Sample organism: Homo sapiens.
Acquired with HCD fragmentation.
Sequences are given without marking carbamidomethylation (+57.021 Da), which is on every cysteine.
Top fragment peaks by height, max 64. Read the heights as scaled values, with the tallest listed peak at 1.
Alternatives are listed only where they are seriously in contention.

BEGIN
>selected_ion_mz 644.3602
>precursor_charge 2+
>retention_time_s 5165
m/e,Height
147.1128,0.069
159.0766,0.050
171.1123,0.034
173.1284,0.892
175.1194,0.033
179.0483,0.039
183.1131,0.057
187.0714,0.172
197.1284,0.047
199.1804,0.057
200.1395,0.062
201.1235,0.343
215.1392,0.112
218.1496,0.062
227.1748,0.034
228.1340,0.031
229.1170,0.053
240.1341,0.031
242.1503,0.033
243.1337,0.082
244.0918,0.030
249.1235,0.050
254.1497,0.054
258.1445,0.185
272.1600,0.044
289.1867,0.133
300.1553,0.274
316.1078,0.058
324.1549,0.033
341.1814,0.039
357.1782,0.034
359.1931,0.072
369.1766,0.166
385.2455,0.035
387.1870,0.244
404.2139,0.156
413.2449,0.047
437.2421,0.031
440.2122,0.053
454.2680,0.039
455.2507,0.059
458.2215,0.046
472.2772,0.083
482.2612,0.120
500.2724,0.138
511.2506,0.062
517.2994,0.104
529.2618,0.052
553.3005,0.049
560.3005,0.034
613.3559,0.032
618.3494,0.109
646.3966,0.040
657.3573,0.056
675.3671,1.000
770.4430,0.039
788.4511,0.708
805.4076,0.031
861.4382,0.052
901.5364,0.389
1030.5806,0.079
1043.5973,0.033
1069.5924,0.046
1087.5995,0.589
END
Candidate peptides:
#1 SLGELIGTLN[Deamidated]AAK 99%
PTMs: deamidation on N10 | Intensity explained: 87% | Bond coverage: 11 of 12 | Protein match: Triosephosphate isomerase (TPI1, P60174) | Protein positions: 21-33 | Taxon: Homo sapiens | Observed mass: 1286.706 Da | Residues whose order the peaks leave open: S1-L2
Labelled peaks:
147.1128 → y1
159.0766 → GT internal
171.1123 → LG internal
173.1284 → a2
183.1131 → b2-H2O
187.0714 → GE internal
197.1284 → TL-H2O internal
199.1804 → LI-CO internal
200.1395 → y2-H2O
201.1235 → b2
215.1392 → TL internal
218.1496 → y2
227.1748 → LI internal
229.1170 → LN[Deamidated] internal
240.1341 → b3-H2O
243.1337 → EL internal
258.1445 → b3
272.1600 → y3-NH3
289.1867 → y3
300.1553 → LGE internal
359.1931 → a4
369.1766 → b4-H2O
385.2455 → LIGT internal
387.1870 → b4
404.2139 → y4
472.2772 → a5
482.2612 → b5-H2O
500.2724 → b5
517.2994 → y5
613.3559 → b6
618.3494 → y6
657.3573 → y7-H2O
675.3671 → y7
770.4430 → y8-H2O
788.4511 → y8
901.5364 → y9
1030.5806 → y10
1069.5924 → y11-H2O
1087.5995 → y11